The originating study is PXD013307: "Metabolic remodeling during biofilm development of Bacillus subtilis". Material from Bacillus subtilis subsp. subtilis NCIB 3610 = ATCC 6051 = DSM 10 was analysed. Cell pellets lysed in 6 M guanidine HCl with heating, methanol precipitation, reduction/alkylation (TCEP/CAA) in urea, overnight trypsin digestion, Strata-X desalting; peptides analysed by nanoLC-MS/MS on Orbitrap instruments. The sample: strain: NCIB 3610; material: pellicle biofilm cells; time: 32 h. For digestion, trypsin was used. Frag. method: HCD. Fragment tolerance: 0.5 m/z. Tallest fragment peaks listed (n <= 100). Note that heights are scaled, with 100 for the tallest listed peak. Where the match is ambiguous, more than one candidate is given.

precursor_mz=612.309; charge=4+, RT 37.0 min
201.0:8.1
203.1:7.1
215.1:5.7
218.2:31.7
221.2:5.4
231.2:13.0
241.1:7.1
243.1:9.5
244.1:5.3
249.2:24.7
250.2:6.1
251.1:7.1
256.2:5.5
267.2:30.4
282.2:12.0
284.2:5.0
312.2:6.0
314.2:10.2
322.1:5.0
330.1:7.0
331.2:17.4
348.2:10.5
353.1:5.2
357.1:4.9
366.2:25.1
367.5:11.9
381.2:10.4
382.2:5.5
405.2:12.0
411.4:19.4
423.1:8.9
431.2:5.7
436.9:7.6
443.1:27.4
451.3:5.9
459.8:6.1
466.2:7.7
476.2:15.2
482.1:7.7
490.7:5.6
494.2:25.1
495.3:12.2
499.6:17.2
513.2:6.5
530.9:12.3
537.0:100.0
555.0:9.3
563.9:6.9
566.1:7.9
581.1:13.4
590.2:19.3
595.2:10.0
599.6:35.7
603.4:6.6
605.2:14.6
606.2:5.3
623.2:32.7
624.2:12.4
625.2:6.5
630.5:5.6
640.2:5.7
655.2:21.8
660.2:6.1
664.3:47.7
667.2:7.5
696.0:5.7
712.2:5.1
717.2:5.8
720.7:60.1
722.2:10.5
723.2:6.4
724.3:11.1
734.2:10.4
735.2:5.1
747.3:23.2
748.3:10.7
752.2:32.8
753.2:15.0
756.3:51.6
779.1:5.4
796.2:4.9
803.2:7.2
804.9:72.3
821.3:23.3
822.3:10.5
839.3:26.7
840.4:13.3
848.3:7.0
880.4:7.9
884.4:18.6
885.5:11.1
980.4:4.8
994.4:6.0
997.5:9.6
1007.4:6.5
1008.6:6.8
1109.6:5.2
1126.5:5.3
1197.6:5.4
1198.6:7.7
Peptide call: EHVGAEESPALEAELHSETVIAK - 99%
Mods: none
Formula: C105H168N28O39
Theoretical neutral mass: 2445.2023 Da
Intensity explained: 62%
Cleavages seen: 17 of 22
Protein match: Stage VI sporulation protein D (spoVID, P37963)
Residues the ladder does not order: E1-H2, S17-V20, A22-K23
Interpreted peaks:
* 218.2 = y2
* 267.2 = b2
* 331.2 = y3
* 348.2 = b3-H2O
* 366.2 = b3
* 405.2 = b4-H2O
* 423.1 = b4
* 443.1 = y12^3 or y8^2
* 466.2 = a5
* 476.2 = b5-H2O
* 494.2 = b5
* 537.0 = y15^3
* 599.6 = y11^2
* 605.2 = b6-H2O
* 606.2 = b6-H2O iso1
* 623.2 = b6
* 624.2 = b6 iso1
* 664.3 = y12^2
* 720.7 = y13^2
* 724.3 = a7
* 747.3 = y7
* 748.3 = y7 iso1
* 752.2 = b7
* 753.2 = b7 iso1
* 756.3 = y14^2
* 804.9 = y15^2
* 821.3 = b8-H2O
* 822.3 = b8-H2O iso1
* 839.3 = b8
* 840.4 = b8 iso1
* 884.4 = y8
* 885.5 = y8 iso1
* 997.5 = y9
* 1007.4 = b10
* 1109.6 = y10-NH3
* 1126.5 = y10
* 1197.6 = y11